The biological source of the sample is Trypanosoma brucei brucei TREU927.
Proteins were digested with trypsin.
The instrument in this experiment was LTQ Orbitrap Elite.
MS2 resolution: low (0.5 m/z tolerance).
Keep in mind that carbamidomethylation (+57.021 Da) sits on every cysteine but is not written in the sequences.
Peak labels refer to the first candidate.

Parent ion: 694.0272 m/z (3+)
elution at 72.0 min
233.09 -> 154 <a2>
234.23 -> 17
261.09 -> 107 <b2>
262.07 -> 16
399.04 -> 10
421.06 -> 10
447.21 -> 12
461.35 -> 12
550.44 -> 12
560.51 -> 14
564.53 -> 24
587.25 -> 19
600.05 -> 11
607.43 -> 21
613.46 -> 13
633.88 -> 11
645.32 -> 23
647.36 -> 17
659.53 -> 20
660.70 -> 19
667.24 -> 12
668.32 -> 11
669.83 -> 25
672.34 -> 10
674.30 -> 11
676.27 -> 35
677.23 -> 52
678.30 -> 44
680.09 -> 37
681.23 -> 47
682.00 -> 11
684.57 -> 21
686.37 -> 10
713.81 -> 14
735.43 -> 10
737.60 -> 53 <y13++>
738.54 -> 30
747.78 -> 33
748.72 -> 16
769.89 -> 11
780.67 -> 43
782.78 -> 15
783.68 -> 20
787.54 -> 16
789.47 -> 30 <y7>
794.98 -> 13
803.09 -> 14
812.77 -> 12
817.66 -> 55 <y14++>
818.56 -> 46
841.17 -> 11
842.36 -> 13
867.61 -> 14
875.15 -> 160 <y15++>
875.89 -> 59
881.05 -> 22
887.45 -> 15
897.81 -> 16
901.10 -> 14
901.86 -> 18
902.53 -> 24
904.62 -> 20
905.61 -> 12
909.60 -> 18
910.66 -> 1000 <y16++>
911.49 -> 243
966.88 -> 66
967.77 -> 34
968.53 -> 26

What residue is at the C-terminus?
Residue: lysine (K).

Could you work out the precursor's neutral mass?
First m/z − 1.00728, then × 3: 2079.060 Da.

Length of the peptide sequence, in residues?
18 residues in total.

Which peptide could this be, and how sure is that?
{"FLADCILETIDSNIKAEK": "confident"}

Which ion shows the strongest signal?
The ion observed at m/z 910.66 is y16++. It represents the last 16 residues (ADCILETIDSNIKAEK), charge 2+.

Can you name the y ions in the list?
y7, y13, y14, y15 and y16.

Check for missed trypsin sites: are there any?
1, located after K15.

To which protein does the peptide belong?
Mitochondrial RNA binding complex 1 subunit (Tb04.1D20.380, Q57Y19), residues 437 to 454; it is shared, with other genes numbering 1.